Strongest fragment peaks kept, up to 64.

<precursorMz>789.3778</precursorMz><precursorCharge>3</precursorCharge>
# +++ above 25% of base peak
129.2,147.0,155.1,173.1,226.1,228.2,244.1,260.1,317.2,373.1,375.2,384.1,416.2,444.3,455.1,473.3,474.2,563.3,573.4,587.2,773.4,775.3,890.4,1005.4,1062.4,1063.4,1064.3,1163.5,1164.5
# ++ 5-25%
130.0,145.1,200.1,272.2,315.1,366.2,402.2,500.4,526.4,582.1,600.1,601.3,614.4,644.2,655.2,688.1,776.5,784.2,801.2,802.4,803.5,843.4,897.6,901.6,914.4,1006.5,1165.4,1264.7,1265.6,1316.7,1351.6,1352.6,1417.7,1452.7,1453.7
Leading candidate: ATAASAAEAGITSTTGDDSDEALLK - very high
Mods: none
Calculated monoisotopic mass: 2365.1133 Da
Matched intensity: 49%
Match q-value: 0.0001
Annotation: 145.1 a2+, 147.0 y1+, 155.1 b2-H2O+, 173.1 b2+, 226.1 b3-H2O+, 244.1 b3+, 260.1 y2+, 315.1 b4+, 384.1 b5-H2O+, 402.2 b5+, 444.3 y4+, 473.3 b6+, 573.4 y5+, 655.2 b8-H2O+, 773.4 a10+, 775.3 y7+, 801.2 b10+, 802.4 b10+ iso1, 890.4 y8+, 897.6 b20++, 914.4 b11+, 1005.4 y9+, 1006.5 y9+ iso1, 1062.4 y10+, 1163.5 y11+, 1164.5 y11+ iso1, 1264.7 y12+, 1265.6 y12+ iso1, 1351.6 y13+, 1352.6 y13+ iso1, 1452.7 y14+

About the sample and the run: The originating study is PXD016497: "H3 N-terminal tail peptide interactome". The sample originates from Xenopus laevis. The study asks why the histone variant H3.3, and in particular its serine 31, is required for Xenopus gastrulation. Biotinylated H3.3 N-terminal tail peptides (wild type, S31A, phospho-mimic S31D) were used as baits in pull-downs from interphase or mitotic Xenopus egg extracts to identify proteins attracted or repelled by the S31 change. Sample details: material: egg extract; extract: biotinylated H3.3 N-terminal tail peptide pull-down, streptavidin beads. Proteins were digested with trypsin. Mass spectrometer: Orbitrap Fusion. Fragmentation method: HCD. Fragment tolerance: 0.5 m/z.